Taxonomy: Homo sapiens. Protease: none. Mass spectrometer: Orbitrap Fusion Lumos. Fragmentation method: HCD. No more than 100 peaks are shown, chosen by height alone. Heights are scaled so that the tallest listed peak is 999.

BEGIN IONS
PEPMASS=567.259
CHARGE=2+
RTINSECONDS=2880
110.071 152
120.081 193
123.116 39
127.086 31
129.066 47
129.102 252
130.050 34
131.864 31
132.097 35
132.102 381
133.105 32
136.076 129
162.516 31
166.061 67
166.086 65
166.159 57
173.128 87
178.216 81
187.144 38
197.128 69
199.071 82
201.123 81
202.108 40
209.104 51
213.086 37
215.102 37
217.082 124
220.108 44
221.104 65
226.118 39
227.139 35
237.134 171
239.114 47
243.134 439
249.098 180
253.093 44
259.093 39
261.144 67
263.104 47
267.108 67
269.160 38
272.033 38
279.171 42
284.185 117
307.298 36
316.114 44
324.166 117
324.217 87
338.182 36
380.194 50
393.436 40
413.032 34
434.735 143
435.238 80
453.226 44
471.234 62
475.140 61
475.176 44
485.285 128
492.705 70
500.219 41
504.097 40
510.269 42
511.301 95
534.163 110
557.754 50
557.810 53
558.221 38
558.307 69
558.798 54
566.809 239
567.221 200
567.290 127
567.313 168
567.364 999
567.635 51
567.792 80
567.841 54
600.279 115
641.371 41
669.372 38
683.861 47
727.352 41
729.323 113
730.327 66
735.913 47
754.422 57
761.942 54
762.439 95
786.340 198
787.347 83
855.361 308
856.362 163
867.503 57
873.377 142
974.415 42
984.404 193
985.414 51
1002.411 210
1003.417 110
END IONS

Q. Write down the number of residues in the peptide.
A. It contains 10 residues.

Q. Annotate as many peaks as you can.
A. y1 (132.102) | y2 (261.144) | b2 (237.134) | b3 (324.166) | b4 (471.234) | b5 (600.279) | b6 (729.323) | b7 (786.340) | b8 (873.377) | b9 (1002.411) | y2-H2O (243.134) | b4-H2O (453.226) | b8-H2O (855.361) | b9-H2O (984.404) | b9-H2O++ (492.705) | a9 (974.415) | int(SE-H2O) (199.071) | int(SE) (217.082) | int(EE) (259.093) | int(EEG) (316.114) | imm(H) (110.071) | imm(F) (120.081) | y1 iso1 (133.105) | b6 iso1 (730.327) | b7 iso1 (787.347) | b8-H2O iso1 (856.362) | b9-H2O iso1 (985.414) | b9 iso1 (1003.417)

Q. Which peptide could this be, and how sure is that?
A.
* VHSFEEGSEL [firm, 99%]

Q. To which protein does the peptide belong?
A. Claspin (CLSPN, Q9HAW4), residues 258 to 267.

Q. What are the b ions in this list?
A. b2, b3, b4, b5, b6, b7, b8 and b9.